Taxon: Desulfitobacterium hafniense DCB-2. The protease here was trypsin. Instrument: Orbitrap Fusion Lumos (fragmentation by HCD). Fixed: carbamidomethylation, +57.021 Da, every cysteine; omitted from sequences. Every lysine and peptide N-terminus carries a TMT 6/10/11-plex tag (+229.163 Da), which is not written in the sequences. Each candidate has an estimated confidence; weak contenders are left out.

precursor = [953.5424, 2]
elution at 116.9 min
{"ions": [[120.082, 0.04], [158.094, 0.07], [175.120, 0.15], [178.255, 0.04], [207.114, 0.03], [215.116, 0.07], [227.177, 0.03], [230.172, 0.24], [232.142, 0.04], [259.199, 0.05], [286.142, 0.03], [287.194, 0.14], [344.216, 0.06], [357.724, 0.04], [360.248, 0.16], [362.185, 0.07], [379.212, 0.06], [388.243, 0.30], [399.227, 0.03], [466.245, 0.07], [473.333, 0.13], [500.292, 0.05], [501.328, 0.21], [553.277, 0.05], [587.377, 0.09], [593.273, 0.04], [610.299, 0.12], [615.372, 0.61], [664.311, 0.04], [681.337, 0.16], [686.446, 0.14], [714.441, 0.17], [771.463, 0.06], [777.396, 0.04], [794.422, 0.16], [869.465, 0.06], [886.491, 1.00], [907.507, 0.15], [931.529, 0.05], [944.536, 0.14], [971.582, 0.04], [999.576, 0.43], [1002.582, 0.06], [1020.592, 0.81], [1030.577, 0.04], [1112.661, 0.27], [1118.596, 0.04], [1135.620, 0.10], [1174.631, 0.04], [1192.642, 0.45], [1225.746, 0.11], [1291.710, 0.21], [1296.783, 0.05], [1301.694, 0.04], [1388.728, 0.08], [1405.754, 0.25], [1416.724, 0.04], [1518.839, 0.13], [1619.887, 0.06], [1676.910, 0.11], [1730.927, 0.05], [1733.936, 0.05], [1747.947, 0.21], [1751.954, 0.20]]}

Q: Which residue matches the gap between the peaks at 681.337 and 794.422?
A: Subtraction gives 113.085, which matches the residue mass of leucine or isoleucine (L/I) (113.084).

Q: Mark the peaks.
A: 175.120 -> y1+ +R, 232.142 -> y2+ +G, 379.212 -> y3+ +F, 466.245 -> y4+ +S, 553.277 -> y5+ +S, 610.299 -> y6+ +G, 681.337 -> y7+ +A, 794.422 -> y8+ +L, 907.507 -> y9+ +I, 1020.592 -> y10+ +I, 1135.620 -> y11+ +D, 1192.642 -> y12+ +G, 1291.710 -> y13+ +V, 1405.754 -> y14+ +N, 1518.839 -> y15+ +L, 1619.887 -> y16+ +T, 287.194 -> b1+ +G, 388.243 -> b2+ +T, 501.328 -> b3+ +L, 615.372 -> b4+ +N, 714.441 -> b5+ +V, 771.463 -> b6+ +G, 886.491 -> b7+ +D, 999.576 -> b8+ +I, 1112.661 -> b9+ +I, 1225.746 -> b10+ +L, 1296.783 -> b11+ +A, 158.094 -> y1-NH3+, 215.116 -> y2-NH3+, 362.185 -> y3-NH3+, 593.273 -> y6-NH3+, 664.311 -> y7-NH3+, 777.396 -> y8-NH3+, 1002.582 -> y10-H2O+, 1118.596 -> y11-NH3+, 1174.631 -> y12-H2O+, 1388.728 -> y14-NH3+, 869.465 -> b7-NH3+, 259.199 -> a1+, 360.248 -> a2+, 473.333 -> a3+, 587.377 -> a4+, 686.446 -> a5+, 971.582 -> a8+, 944.536 -> precursor-H2O++, 227.177 -> II internal, 286.142 -> GDI internal, 399.227 -> GDII internal, 120.082 -> immonium F, 230.172 -> tag ion

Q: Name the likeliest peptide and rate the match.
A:
1) GTLNVGDIILAGSSFGR [99%]

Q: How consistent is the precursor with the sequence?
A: The calculated m/z equals 953.5334; accordingly, the error equals +9.4 ppm.

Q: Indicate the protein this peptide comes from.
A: Translation initiation factor IF-2 (infB, Q24UI6), residues 671 to 687.

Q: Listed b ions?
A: b1, b2, b3, b4, b5, b6, b7, b8, b9, b10 and b11.

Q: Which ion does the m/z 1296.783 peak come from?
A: The peak at m/z 1296.783 is the ion b11+, which here means the first 11 residues (GTLNVGDIILA), charge 1+.